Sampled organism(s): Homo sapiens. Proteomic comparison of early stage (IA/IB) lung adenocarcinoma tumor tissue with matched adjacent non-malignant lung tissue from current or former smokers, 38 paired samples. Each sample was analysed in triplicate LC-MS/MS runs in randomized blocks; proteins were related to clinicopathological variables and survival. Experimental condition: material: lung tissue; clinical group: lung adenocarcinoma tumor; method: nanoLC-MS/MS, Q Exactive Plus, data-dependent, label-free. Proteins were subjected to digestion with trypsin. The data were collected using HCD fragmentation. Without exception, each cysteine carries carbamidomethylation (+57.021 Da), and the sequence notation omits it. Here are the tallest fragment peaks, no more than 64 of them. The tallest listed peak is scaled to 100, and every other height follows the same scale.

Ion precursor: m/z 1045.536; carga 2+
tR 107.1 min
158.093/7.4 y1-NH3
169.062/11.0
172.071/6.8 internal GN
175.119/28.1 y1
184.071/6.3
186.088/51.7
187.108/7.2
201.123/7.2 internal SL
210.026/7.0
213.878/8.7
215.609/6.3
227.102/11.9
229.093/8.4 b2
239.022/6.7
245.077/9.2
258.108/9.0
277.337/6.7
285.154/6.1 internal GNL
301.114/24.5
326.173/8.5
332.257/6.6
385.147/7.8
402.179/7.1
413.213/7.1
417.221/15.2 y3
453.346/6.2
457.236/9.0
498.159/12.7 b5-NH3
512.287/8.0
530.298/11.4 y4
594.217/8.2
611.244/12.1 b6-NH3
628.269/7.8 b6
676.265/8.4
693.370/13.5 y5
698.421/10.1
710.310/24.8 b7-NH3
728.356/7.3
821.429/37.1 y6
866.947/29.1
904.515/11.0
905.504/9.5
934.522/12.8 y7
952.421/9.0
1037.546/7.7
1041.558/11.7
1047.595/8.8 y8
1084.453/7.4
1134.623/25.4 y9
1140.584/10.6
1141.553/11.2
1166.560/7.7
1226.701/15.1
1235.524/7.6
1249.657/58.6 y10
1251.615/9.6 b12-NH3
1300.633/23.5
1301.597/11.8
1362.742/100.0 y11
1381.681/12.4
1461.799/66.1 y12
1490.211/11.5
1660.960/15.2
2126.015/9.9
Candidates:
1. NNDGNLVIDSLLQYINQR isolated at M+1 [90%]
Elemental formula: C89H145N27O31
Observed mass: 2089.057 Da (M+1 peak)
Residues whose order the peaks leave open: D3-L6, N16-Q17